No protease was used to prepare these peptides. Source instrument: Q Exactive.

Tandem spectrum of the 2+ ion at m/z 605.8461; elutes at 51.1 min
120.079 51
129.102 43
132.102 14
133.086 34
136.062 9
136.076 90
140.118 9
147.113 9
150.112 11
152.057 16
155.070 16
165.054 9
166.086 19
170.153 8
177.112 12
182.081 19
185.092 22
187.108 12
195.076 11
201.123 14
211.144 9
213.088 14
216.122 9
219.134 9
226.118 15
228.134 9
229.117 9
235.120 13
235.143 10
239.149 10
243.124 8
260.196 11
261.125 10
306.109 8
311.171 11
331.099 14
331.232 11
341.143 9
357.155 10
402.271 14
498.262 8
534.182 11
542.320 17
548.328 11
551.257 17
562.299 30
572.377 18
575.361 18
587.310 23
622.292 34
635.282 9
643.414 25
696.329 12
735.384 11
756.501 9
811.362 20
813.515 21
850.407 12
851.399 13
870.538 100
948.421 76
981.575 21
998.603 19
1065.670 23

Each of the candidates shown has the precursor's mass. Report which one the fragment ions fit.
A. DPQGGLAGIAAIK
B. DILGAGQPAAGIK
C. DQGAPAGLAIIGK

A fits best.

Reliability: 0.99
Labelled peaks:
ion	m/z
y1	147.113
y2	260.196
y3	331.232
y4	402.271
y6	572.377
y7	643.414
y8	756.501
y9	813.515
y10	870.538
y11	998.603
y12^2	548.328
b2	213.088
b3	341.143
b8	696.329
y1-H2O	129.102
y11-NH3	981.575
b2-H2O	195.076
b7-NH3	622.292
a2	185.092
internal GGL	228.134